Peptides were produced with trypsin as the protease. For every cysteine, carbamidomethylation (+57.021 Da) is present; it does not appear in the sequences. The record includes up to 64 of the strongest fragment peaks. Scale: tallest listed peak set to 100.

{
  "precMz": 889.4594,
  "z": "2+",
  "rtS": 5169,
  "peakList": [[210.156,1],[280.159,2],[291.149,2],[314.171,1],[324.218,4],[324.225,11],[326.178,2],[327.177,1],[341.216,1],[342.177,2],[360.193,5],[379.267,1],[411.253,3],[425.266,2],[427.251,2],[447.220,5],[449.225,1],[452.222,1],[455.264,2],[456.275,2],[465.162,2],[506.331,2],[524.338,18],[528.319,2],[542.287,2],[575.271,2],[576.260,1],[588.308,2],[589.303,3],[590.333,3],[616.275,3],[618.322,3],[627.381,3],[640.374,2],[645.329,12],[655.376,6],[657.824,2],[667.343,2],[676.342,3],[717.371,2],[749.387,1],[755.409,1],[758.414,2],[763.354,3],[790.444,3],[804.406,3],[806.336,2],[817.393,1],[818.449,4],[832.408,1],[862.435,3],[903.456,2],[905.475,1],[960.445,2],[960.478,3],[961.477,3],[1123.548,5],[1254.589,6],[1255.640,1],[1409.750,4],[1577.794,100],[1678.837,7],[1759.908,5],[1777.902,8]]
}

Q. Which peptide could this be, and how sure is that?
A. VTPLLMYSDLGYVIHG, confident, 99%

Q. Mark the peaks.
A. y3 = 326.178, y5 = 588.308, y6 = 645.329, y7 = 758.414, y9 = 960.478, y10 = 1123.548, y11 = 1254.589, y14 = 1577.794, y15 = 1678.837, b4 = 411.253, b5 = 524.338, b6 = 655.376, b7 = 818.449, b8 = 905.475, b3-H2O = 280.159, b5-H2O = 506.331, a6 = 627.381, a7 = 790.444, precursor = 1777.902, internal PLL = 324.225, internal PLLM = 455.264, y9 isotope = 961.477

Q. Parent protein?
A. Ectonucleotide pyrophosphatase/phosphodiesterase family member 7 (ENPP7, Q6UWV6, Homo sapiens), residues 327 to 342.

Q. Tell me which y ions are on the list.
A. y3, y5, y6, y7, y9, y10, y11, y14 and y15.

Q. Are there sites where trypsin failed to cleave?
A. Count: 0.